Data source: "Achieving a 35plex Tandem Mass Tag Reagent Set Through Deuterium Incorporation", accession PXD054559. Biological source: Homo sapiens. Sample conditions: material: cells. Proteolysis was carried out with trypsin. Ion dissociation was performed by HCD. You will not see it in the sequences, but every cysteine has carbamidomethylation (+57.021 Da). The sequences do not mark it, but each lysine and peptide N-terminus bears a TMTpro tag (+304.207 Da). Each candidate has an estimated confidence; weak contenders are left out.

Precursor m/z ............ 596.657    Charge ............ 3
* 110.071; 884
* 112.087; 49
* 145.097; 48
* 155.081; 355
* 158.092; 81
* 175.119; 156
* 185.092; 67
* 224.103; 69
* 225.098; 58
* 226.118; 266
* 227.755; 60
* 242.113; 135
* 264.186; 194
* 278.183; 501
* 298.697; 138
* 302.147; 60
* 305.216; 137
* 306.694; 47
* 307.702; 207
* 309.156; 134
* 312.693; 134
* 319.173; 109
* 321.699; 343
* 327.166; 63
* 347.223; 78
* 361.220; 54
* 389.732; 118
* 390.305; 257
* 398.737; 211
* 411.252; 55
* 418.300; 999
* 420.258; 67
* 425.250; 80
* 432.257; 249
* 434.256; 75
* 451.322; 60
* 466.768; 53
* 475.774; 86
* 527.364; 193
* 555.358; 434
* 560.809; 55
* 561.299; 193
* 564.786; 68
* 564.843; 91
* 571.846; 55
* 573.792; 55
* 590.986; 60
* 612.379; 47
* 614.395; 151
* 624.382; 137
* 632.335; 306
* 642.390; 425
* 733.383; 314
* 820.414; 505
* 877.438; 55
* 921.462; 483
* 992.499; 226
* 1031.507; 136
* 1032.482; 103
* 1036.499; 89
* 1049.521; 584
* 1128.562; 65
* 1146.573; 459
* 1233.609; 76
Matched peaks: {"175.12": "y1 +R", "319.17": "y3 +GS", "432.26": "y4 +L", "561.30": "y5 +E", "632.34": "y6 +A", "733.38": "y7 +T", "820.41": "y8 +S", "921.46": "y9 +T", "992.50": "y10 +A", "1049.52": "y11 +G", "1146.57": "y12 +P", "573.79": "y12^2+", "1233.61": "y13 +S", "418.30": "b1 +L", "555.36": "b2 +H", "278.18": "b2^2+", "642.39": "b3 +S", "321.70": "b3^2+", "398.74": "b5^2+ +PG", "434.26": "b6^2+ +A", "158.09": "y1-NH3", "302.15": "y3-NH3", "1031.51": "y11-H2O", "1128.56": "y12-H2O", "564.79": "y12-H2O^2+", "624.38": "b3-H2O", "312.69": "b3-H2O^2+", "361.22": "b4-H2O^2+", "389.73": "b5-H2O^2+", "425.25": "b6-H2O^2+", "475.77": "b7-H2O^2+", "390.31": "a1", "527.36": "a2", "614.40": "a3", "590.99": "p-NH3^3+", "155.08": "internal-PG", "185.09": "internal-SP", "224.10": "internal-SPG-H2O", "225.10": "internal-HS", "226.12": "internal-PGA", "242.11": "internal-SPG", "327.17": "internal-PGAT", "110.07": "immonium H", "112.09": "immonium R-NH3", "305.22": "intact tag"}
Possible identities:
1. LHSPGATSTAELGSR: 99%
Chemical formula: C69[13C]7H127N21[15N]2O26; Share of listed intensity explained: 86%; Backbone bonds with an ion: 13 of 14; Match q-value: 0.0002; Species: Homo sapiens; Neutral mass: 1786.949 Da; Stretches of unproven order: G13-S14